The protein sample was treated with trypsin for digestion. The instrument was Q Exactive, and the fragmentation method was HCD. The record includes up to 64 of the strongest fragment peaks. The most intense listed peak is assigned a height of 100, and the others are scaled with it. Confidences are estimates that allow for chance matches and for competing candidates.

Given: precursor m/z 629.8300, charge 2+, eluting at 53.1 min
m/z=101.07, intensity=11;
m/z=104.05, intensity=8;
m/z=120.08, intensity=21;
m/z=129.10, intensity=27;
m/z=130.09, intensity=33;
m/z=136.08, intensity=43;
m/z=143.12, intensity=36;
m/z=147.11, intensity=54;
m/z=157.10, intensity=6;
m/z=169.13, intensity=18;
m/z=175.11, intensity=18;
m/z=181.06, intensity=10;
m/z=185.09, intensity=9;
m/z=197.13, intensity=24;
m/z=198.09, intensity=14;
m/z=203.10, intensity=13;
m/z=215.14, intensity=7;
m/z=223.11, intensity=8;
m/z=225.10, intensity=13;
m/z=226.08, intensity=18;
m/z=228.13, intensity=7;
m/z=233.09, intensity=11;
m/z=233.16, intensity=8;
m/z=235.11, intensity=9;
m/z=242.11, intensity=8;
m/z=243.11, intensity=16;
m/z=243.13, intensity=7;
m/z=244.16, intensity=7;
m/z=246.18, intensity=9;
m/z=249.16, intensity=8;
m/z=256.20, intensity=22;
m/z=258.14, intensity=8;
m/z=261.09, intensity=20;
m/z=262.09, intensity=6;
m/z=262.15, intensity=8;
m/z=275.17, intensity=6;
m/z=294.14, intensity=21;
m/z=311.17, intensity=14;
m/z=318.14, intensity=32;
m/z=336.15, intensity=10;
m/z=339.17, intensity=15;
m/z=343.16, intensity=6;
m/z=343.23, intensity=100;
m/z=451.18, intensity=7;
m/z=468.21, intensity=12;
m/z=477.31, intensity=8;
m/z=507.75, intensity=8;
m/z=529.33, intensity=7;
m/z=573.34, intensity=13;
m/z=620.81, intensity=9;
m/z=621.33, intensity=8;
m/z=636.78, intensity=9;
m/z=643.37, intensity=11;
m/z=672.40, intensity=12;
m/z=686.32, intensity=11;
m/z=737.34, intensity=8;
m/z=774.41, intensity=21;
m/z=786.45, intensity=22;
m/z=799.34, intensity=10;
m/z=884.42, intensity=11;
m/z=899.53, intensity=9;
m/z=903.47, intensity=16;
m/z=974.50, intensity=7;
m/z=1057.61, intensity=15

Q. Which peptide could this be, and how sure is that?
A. QNLEMNSVPVK
Reliability: 90%

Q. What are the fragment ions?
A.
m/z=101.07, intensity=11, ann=a1;
m/z=104.05, intensity=8, ann=imm. M;
m/z=120.08, intensity=21, ann=none;
m/z=129.10, intensity=27, ann=y1-H2O;
m/z=130.09, intensity=33, ann=y1-NH3;
m/z=136.08, intensity=43, ann=none;
m/z=143.12, intensity=36, ann=none;
m/z=147.11, intensity=54, ann=y1;
m/z=157.10, intensity=6, ann=none;
m/z=169.13, intensity=18, ann=none;
m/z=175.11, intensity=18, ann=none;
m/z=181.06, intensity=10, ann=none;
m/z=185.09, intensity=9, ann=none;
m/z=197.13, intensity=24, ann=none;
m/z=198.09, intensity=14, ann=none;
m/z=203.10, intensity=13, ann=none;
m/z=215.14, intensity=7, ann=none;
m/z=223.11, intensity=8, ann=none;
m/z=225.10, intensity=13, ann=b2-H2O;
m/z=226.08, intensity=18, ann=b2-NH3;
m/z=228.13, intensity=7, ann=none;
m/z=233.09, intensity=11, ann=none;
m/z=233.16, intensity=8, ann=none;
m/z=235.11, intensity=9, ann=none;
m/z=242.11, intensity=8, ann=none;
m/z=243.11, intensity=16, ann=b2;
m/z=243.13, intensity=7, ann=none;
m/z=244.16, intensity=7, ann=none;
m/z=246.18, intensity=9, ann=y2;
m/z=249.16, intensity=8, ann=none;
m/z=256.20, intensity=22, ann=none;
m/z=258.14, intensity=8, ann=none;
m/z=261.09, intensity=20, ann=none;
m/z=262.09, intensity=6, ann=none;
m/z=262.15, intensity=8, ann=none;
m/z=275.17, intensity=6, ann=none;
m/z=294.14, intensity=21, ann=none;
m/z=311.17, intensity=14, ann=none;
m/z=318.14, intensity=32, ann=none;
m/z=336.15, intensity=10, ann=none;
m/z=339.17, intensity=15, ann=b3-NH3;
m/z=343.16, intensity=6, ann=none;
m/z=343.23, intensity=100, ann=y3;
m/z=451.18, intensity=7, ann=none;
m/z=468.21, intensity=12, ann=b4-NH3;
m/z=477.31, intensity=8, ann=none;
m/z=507.75, intensity=8, ann=none;
m/z=529.33, intensity=7, ann=y5;
m/z=573.34, intensity=13, ann=none;
m/z=620.81, intensity=9, ann=prec-H2O^2;
m/z=621.33, intensity=8, ann=none;
m/z=636.78, intensity=9, ann=none;
m/z=643.37, intensity=11, ann=y6;
m/z=672.40, intensity=12, ann=none;
m/z=686.32, intensity=11, ann=none;
m/z=737.34, intensity=8, ann=none;
m/z=774.41, intensity=21, ann=y7;
m/z=786.45, intensity=22, ann=none;
m/z=799.34, intensity=10, ann=b7-H2O;
m/z=884.42, intensity=11, ann=none;
m/z=899.53, intensity=9, ann=none;
m/z=903.47, intensity=16, ann=none;
m/z=974.50, intensity=7, ann=none;
m/z=1057.61, intensity=15, ann=none

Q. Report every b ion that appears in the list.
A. b2.

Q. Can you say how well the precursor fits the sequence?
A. The error is +5.3 ppm relative to the theoretical m/z of 629.8266.